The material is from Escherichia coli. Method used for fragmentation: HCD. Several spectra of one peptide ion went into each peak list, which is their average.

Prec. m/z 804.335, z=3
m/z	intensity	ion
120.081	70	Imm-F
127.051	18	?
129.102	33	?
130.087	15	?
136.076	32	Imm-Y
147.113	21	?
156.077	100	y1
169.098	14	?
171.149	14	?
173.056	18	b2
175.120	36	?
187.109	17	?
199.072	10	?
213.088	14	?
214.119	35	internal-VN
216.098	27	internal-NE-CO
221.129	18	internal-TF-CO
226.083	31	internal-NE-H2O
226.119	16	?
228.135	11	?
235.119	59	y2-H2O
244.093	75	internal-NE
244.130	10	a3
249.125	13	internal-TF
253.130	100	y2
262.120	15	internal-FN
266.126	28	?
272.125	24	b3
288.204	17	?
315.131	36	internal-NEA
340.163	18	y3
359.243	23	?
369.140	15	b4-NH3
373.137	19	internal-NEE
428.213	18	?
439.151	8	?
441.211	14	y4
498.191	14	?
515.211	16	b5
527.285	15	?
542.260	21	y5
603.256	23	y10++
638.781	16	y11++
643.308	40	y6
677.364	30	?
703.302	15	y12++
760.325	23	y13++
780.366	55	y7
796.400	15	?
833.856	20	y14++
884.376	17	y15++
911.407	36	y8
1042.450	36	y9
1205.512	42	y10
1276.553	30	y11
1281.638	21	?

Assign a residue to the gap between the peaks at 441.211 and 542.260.
The separation is 101.049, consistent with threonine (T) at residue mass 101.048.

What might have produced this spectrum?
GDVNEETFNEAYMMHTTTSPH (99%)

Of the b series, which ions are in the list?
b2, b3 and b5.

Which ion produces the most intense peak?
You are looking at y1 at m/z 156.077, which corresponds to the last residue (H), charge 1+.

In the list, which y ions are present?
y1, y2, y3, y4, y5, y6, y7, y8, y9, y10, y11, y12, y13, y14 and y15.

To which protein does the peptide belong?
Inducible lysine decarboxylase (cadA, P0A9H3), residues 382 to 402.